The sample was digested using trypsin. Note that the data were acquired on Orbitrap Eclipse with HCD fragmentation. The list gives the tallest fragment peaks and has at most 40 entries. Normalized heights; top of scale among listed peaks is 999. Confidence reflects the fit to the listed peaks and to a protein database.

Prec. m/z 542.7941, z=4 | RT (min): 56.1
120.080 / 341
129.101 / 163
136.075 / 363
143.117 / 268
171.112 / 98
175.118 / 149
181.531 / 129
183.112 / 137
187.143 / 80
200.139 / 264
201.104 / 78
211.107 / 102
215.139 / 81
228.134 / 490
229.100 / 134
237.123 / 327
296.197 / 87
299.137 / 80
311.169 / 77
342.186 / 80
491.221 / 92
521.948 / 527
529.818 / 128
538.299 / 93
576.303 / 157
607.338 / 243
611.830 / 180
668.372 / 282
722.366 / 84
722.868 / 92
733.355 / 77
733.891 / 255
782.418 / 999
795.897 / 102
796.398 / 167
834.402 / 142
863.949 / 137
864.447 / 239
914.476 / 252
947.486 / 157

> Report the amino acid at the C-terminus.
Arginine, R.

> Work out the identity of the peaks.
* 782.418 = y13++
* 521.948 = y13+++
* 228.134 = b2
* 136.075 = immonium Y
* 120.080 = immonium F
* 668.372 = y11++
* 200.139 = a2
* 733.891 = y12++
* 914.476 = y15++
* 864.447 = y14++ iso1
* 611.830 = y10++
* 947.486 = y8
* 576.303 = y14+++
* 175.118 = y1
* 834.402 = y7
* 863.949 = y14++
* 229.100 = internal-PM
* 211.107 = b2-NH3
* 538.299 = y9++
* 491.221 = y4
* 215.139 = internal-IT
* 342.186 = internal-PML
* 187.143 = internal-IT-CO
* 201.104 = internal-PM-CO
* 733.355 = y6

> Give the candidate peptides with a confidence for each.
{"LNITYPMLFKLTNKNSDR": 0.99}

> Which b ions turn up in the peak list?
b2.

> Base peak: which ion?
m/z 782.418, ion y13++, the last 13 residues (PMLFKLTNKNSDR), charge 2+.

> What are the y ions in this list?
y1, y4, y6, y7, y8, y9, y10, y11, y12, y13, y14 and y15.

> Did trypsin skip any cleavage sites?
It contains 2, located after K10 and K14.